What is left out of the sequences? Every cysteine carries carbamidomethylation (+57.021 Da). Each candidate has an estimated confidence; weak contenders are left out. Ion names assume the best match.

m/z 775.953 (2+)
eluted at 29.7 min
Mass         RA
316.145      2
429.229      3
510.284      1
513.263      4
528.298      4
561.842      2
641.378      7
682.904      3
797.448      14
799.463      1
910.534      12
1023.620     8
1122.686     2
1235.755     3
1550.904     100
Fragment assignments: b3 316.145, b4 429.229, b5-H2O 510.284, y5 513.263, b5 528.298, y11 2+ 561.842, b6 641.378, y13 2+ 682.904, y8 797.448, y9 910.534, y10 1023.620, y11 1122.686, y12 1235.755, precursor 1550.904
Best hit: SVELVIIGVKPGPDK
Est. probability: 99%
Share of listed intensity explained: 99% | Cleavages seen: 7 of 14 | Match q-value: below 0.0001 | Taxon: Periconia digitata | Order taken from the database: S1-V2, G8-K10, P11-K15

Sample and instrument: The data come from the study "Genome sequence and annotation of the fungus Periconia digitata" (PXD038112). Sample organism: Periconia digitata. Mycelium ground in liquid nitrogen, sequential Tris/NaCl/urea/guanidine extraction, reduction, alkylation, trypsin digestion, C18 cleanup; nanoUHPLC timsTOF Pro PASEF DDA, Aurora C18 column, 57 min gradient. Protein digestion was performed with trypsin. The instrument used was timsTOF Pro.